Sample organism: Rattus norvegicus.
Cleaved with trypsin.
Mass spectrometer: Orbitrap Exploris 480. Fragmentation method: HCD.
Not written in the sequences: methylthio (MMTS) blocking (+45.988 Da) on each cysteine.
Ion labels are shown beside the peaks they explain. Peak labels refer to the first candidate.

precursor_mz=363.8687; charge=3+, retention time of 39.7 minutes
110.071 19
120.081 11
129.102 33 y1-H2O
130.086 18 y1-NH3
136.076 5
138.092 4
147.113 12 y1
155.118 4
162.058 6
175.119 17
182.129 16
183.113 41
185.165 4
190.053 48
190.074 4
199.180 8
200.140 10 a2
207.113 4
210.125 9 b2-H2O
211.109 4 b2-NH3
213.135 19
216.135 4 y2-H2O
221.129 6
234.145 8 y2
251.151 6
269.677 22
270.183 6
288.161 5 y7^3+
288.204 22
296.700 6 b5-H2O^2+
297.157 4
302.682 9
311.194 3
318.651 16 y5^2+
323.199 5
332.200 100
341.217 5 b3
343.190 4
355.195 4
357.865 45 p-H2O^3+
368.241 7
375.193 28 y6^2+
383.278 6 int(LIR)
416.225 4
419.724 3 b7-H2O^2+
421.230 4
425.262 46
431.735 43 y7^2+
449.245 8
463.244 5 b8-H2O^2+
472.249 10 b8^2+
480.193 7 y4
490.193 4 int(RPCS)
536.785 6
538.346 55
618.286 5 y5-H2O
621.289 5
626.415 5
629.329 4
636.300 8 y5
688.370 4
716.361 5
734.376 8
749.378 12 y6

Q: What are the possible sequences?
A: QVLIRPCSK
Posterior probability: 99%